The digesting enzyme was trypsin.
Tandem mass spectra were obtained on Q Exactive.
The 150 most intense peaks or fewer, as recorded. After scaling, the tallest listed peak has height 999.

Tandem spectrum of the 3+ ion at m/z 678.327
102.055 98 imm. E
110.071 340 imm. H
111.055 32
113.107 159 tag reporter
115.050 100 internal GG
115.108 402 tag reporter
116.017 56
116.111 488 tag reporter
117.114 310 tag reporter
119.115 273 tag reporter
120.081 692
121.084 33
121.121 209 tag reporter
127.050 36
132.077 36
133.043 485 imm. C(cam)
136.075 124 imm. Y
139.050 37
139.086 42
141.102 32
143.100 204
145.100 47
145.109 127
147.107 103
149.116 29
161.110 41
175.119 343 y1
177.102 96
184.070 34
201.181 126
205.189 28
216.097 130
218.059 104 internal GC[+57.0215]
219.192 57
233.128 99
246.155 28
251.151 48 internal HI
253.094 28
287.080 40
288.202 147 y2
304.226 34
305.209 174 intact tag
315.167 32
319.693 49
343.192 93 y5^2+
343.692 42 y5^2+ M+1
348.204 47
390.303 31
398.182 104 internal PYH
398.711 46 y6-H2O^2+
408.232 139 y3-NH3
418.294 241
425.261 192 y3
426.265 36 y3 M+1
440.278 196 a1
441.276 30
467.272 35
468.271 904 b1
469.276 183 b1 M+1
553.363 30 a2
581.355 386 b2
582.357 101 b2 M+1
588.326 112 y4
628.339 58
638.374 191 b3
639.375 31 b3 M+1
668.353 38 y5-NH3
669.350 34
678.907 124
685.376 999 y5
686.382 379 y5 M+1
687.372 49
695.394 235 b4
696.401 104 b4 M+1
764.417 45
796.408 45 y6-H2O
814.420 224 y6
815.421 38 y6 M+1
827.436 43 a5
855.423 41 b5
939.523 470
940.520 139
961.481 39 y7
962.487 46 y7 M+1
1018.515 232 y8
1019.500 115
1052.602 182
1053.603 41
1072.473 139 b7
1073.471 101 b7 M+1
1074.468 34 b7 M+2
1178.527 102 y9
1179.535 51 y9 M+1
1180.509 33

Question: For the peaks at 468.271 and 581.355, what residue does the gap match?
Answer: The gap amounts to 113.084; the matching residue is leucine or isoleucine (L/I) at residue mass 113.084.

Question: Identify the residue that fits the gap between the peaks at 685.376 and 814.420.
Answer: The interval measures 129.044 and matches glutamate (E), residue mass 129.043.

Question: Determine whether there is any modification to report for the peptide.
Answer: Yes, as follows: an iTRAQ 8-plex tag on the N-terminus, carbamidomethylation on C5 and carbamidomethylation on C6.

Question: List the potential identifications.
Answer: [+304.2054]-YIGGC[+57.0215]C[+57.0215]GFEPYHIR
Conf.: near certain, 99%

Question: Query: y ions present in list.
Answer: y1, y2, y3, y4, y5, y6, y7, y8 and y9.

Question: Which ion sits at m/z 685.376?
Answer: That's y5 at m/z 685.376, in other words the last 5 residues (PYHIR), charge 1+.